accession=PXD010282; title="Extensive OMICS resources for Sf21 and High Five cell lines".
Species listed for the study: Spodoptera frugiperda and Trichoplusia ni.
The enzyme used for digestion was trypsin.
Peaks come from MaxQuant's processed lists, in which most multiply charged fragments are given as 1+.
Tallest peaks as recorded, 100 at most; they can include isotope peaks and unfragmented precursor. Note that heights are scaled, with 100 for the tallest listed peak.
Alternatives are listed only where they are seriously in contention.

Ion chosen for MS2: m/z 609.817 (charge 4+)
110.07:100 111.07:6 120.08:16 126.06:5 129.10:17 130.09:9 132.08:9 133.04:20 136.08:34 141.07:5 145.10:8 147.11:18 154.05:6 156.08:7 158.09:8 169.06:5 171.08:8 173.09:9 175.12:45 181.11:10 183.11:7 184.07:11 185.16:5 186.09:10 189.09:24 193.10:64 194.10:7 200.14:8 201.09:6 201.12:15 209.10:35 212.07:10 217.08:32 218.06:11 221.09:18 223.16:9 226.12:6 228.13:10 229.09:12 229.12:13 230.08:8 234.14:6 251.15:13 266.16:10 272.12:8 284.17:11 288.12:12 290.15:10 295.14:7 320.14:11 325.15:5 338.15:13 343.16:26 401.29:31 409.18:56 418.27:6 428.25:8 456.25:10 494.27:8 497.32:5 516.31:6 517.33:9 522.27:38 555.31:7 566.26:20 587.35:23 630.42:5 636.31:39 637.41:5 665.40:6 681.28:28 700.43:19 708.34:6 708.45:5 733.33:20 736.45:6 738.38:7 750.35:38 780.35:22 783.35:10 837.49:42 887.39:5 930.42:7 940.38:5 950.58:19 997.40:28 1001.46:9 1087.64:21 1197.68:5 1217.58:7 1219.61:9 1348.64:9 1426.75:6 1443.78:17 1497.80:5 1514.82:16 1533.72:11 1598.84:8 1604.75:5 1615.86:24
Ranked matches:
1) HAEALNNATANNQHLHIADIIR - 0.99
Molecular formula: C103H166N36O33 | Monoisotopic mass: 2435.2418 Da | Stretches of unproven order: H1-A2, N11-Q13
Peak annotations: {"110.07": "imm. H", "111.07": "imm. H iso1", "145.10": "int AT-CO", "158.09": "y1-NH3", "173.09": "int AT", "175.12": "y1", "181.11": "a2", "186.09": "int NA", "200.14": "int LN-CO", "201.09": "int AE", "201.12": "int DI-CO", "209.10": "b2", "223.16": "int HL-CO", "228.13": "int LN", "229.09": "int NN", "229.12": "int DI", "251.15": "int HL", "320.14": "b3-H2O", "338.15": "b3", "401.29": "y3", "409.18": "b4", "494.27": "a5", "516.31": "y4", "522.27": "b5", "587.35": "y5", "636.31": "b6", "700.43": "y6", "733.33": "b7-NH3", "750.35": "b7", "837.49": "y7", "950.58": "y8", "1087.64": "y9", "1197.68": "y10-H2O", "1426.75": "y12-NH3", "1443.78": "y12", "1497.80": "y13-NH3", "1514.82": "y13", "1598.84": "y14-NH3", "1615.86": "y14"}